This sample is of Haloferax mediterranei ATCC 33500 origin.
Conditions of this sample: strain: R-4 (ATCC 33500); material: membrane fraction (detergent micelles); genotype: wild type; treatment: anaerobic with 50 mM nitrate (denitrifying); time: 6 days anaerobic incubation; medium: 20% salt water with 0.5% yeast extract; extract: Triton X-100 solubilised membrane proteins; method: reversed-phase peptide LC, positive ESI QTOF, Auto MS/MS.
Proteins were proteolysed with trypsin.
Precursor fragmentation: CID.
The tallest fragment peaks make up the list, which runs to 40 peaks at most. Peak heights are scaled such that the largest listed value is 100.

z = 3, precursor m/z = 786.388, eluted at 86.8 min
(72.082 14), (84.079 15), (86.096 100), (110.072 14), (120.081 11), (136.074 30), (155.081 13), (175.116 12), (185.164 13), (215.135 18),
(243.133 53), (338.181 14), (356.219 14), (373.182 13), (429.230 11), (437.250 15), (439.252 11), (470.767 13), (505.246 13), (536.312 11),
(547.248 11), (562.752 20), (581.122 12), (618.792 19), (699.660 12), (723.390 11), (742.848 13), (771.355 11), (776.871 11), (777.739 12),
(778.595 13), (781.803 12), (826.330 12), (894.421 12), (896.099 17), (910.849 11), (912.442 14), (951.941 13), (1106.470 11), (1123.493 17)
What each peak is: 175.12 is y1, 338.18 is y2, 437.25 is y3, 536.31 is y4, 894.42 is y7, 1123.49 is y9, 618.79 is y10(2+), 243.13 is b2, 356.22 is b3, 1106.47 is y9-NH3, 439.25 is b4-H2O, 215.14 is a2, 72.08 is imm(V), 86.10 is imm(L/I), 136.07 is imm(Y)
Candidate: LELTLDTAYTLDNNDEVVYR
How sure: good, 90%
Calculated monoisotopic mass: 2356.1434 Da; Matched intensity: 52%; Observed mass: 2356.142 Da